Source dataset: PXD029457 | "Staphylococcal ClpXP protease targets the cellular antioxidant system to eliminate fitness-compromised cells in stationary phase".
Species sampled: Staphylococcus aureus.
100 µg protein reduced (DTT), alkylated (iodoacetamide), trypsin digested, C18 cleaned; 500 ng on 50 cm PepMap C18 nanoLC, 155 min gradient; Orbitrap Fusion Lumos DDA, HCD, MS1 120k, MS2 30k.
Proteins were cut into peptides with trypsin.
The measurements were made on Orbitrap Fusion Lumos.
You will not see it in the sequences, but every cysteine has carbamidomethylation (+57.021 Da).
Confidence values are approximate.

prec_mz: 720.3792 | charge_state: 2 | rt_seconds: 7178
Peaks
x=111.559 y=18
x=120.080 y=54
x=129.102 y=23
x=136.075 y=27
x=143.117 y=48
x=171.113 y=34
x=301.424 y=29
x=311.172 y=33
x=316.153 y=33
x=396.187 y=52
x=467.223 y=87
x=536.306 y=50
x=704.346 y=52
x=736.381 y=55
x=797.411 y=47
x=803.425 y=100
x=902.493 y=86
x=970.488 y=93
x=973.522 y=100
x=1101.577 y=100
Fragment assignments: y6 (704.346); y7 +V (803.425); y8 +V (902.493); y9 +A (973.522); y11 +GA (1101.577); b5 (396.187); b6 +A (467.223); internal-AV-CO (143.117); internal-AV (171.113)
Putative peptide: [Gln->pyro-Glu]-QAGVGAAVVAELSER (highly likely)
Modified residues: cyclisation to pyroglutamate on the N-terminus
Precursor mass error: +1.6 ppm
Intensity explained: 59%
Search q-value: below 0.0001
Observed mass: 1438.744 Da
Residues whose order the peaks leave open: Q1-V4, A10-R15